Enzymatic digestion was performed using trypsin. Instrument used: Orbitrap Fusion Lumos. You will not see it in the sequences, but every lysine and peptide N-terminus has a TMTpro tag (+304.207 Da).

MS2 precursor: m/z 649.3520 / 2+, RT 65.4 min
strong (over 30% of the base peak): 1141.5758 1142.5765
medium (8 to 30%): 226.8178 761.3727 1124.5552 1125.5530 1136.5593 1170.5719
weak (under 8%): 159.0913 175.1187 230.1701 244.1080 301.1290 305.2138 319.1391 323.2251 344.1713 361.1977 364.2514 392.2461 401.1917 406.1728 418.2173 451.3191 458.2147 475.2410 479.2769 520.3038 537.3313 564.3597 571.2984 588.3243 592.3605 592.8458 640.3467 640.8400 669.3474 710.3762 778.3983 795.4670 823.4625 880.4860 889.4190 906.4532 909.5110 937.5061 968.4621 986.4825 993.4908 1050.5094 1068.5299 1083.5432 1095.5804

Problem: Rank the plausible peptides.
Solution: SQW(kyn)LGGWR - 90%

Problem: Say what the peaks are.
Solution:
mz,ion
159.0913,W immonium
175.1187,y1
301.1290,internal GGW
305.2138,whole tag
344.1713,y2-NH3
361.1977,y2
364.2514,a1
392.2461,b1
401.1917,y3-NH3
418.2173,y3
458.2147,y4-NH3
475.2410,y4
520.3038,b2
571.2984,y5-NH3
588.3243,y5
640.3467,p-H2O^2
640.8400,p-NH3^2
710.3762,b3
761.3727,y6-NH3
778.3983,y6
795.4670,a4
823.4625,b4
880.4860,b5
906.4532,y7
909.5110,a6
937.5061,b6

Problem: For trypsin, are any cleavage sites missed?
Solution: It has none.

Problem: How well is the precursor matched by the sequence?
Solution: theoretical_mz=649.3523; error=-0.4 ppm.

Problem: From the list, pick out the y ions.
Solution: y1, y2, y3, y4, y5, y6 and y7.

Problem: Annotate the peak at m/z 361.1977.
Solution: What appears at m/z 361.1977 is y2, namely the last 2 residues (WR), charge 1+.